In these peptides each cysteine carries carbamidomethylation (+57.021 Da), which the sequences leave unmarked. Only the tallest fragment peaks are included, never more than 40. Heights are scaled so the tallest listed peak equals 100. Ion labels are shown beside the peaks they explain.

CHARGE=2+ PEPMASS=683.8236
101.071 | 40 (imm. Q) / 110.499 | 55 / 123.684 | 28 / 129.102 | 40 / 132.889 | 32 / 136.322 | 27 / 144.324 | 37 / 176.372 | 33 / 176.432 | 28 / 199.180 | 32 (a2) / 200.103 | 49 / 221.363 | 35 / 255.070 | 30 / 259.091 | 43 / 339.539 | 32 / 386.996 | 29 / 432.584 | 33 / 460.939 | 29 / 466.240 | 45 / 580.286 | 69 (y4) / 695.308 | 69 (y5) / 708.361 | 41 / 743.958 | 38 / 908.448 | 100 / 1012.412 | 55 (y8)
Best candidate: LIQGEMDQYNR (very likely, 90%)
PTMs: none
Calculated mass: 1365.6347 Da
Precursor mass error: -1.5 ppm
Bond coverage: 3 of 10
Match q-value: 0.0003
Species: Sparus aurata

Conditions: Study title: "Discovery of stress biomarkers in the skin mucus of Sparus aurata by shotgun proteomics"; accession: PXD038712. The biological source of the sample is Sparus aurata. Sample conditions: material: skin mucus; treatment: hypoxia. The proteins underwent trypsin digestion. Source instrument: Q Exactive.